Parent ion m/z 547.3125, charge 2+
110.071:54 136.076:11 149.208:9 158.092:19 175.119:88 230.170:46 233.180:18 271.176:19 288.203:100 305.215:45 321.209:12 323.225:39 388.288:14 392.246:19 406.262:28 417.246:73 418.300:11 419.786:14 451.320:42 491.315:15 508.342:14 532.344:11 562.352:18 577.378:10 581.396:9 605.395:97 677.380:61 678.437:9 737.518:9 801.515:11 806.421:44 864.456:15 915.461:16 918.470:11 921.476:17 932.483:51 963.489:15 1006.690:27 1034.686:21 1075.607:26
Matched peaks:
ion	m/z
y1+ +R	175.119
y2+ +L	288.203
y3+ +E	417.246
b1+ +(tmtpro)-S	392.246
b2+ +V	491.315
b3+ +A	562.352
b4+ +D	677.380
b5+ +E	806.421
y1-NH3+	158.092
y2-NH3+	271.176
tag ion	305.215
Possible peptides:
1. (tmtpro)-SVADELR | confident, 99%
Modifications: a TMTpro tag on the N-terminus
Precursor mass error: +0.4 ppm
Intensity explained: 43%
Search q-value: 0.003
Order not fixed by the main ion series: none

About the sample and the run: The sample derives from Mus musculus. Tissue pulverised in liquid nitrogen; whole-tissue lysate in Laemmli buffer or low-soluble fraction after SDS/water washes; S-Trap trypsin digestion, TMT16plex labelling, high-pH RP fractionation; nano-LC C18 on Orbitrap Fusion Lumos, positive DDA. Enzyme: trypsin. The peptides were measured on Orbitrap Fusion Lumos.